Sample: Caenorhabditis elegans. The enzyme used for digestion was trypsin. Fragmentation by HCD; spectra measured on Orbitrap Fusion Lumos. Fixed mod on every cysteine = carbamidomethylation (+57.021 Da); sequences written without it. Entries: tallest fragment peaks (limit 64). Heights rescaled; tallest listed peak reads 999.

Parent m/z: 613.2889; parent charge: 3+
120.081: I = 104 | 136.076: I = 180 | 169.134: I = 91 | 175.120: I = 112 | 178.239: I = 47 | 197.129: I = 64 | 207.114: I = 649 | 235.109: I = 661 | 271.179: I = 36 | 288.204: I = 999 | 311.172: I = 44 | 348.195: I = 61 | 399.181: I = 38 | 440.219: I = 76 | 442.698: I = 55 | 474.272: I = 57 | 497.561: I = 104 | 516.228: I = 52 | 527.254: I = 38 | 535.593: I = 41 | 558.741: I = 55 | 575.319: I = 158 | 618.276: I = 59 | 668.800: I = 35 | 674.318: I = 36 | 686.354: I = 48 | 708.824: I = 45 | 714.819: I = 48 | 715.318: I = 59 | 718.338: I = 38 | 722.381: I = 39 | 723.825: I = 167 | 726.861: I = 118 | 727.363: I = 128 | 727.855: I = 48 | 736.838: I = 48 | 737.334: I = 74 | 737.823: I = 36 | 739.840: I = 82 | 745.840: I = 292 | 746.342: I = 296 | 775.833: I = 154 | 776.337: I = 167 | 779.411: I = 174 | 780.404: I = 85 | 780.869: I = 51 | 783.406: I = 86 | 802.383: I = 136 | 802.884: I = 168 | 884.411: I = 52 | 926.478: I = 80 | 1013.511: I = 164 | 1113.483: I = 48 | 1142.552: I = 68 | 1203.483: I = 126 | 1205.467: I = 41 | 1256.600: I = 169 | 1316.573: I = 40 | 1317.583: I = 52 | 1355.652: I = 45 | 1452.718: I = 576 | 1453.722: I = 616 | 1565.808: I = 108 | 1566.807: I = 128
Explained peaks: -
Putative peptide: no peptide assigned